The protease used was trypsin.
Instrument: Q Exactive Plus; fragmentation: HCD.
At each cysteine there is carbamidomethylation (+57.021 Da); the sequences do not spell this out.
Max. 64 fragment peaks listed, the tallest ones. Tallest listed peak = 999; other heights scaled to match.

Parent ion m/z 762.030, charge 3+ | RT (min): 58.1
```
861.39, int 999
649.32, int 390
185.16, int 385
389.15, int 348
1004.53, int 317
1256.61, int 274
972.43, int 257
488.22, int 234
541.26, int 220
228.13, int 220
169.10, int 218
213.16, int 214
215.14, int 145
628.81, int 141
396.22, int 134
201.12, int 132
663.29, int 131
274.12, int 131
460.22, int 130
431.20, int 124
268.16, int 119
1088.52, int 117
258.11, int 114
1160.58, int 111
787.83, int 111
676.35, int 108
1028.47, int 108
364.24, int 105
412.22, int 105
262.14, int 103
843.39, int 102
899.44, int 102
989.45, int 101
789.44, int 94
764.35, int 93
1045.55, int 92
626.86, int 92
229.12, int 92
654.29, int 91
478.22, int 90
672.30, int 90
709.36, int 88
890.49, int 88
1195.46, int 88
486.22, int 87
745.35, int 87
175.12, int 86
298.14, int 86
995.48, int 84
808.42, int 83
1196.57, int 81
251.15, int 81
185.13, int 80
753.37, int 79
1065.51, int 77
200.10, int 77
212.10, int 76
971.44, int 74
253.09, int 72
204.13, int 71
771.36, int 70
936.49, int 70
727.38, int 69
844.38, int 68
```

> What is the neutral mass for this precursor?
It comes to 2283.068 Da, via (m/z − 1.00728) × 3.

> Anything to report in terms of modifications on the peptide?
None.

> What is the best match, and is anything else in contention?
LCDVPSVQEPAVQPTGQTDDK (very high)

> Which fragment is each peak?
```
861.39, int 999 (y8)
649.32, int 390 (?)
185.16, int 385 (?)
389.15, int 348 (b3)
1004.53, int 317 (?)
1256.61, int 274 (y12)
972.43, int 257 (y9-NH3)
488.22, int 234 (b4)
541.26, int 220 (internal PSVQE)
228.13, int 220 (internal VQ)
169.10, int 218 (internal PA)
213.16, int 214 (?)
215.14, int 145 (?)
628.81, int 141 (y12^2)
396.22, int 134 (internal PAVQ)
201.12, int 132 (?)
663.29, int 131 (y6)
274.12, int 131 (b2)
460.22, int 130 (a4)
431.20, int 124 (y8^2)
268.16, int 119 (internal PAV)
1088.52, int 117 (y10)
258.11, int 114 (internal QE)
1160.58, int 111 (?)
787.83, int 111 (?)
676.35, int 108 (?)
1028.47, int 108 (b9)
364.24, int 105 (?)
412.22, int 105 (internal PSVQ)
262.14, int 103 (y2)
843.39, int 102 (y8-H2O)
899.44, int 102 (b8)
989.45, int 101 (y9)
789.44, int 94 (?)
764.35, int 93 (y7)
1045.55, int 92 (?)
626.86, int 92 (?)
229.12, int 92 (?)
654.29, int 91 (b6-H2O)
478.22, int 90 (y4)
672.30, int 90 (b6)
709.36, int 88 (?)
890.49, int 88 (?)
1195.46, int 88 (?)
486.22, int 87 (y9-H2O^2)
745.35, int 87 (?)
175.12, int 86 (?)
298.14, int 86 (internal EPA)
995.48, int 84 (?)
808.42, int 83 (?)
1196.57, int 81 (b11)
251.15, int 81 (?)
185.13, int 80 (?)
753.37, int 79 (b7-H2O)
1065.51, int 77 (?)
200.10, int 77 (?)
212.10, int 76 (?)
971.44, int 74 (y9-H2O)
253.09, int 72 (?)
204.13, int 71 (?)
771.36, int 70 (b7)
936.49, int 70 (?)
727.38, int 69 (?)
844.38, int 68 (?)
```

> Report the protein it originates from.
non-specific serine/threonine protein kinase (GL50803_0092498, A8BVL0, Giardia intestinalis), residues 749 to 769.

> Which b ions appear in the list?
b2, b3, b4, b6, b7, b8, b9 and b11.

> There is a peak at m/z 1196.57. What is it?
m/z 1196.57 is due to b11, that is, the first 11 residues (LCDVPSVQEPA), charge 1+.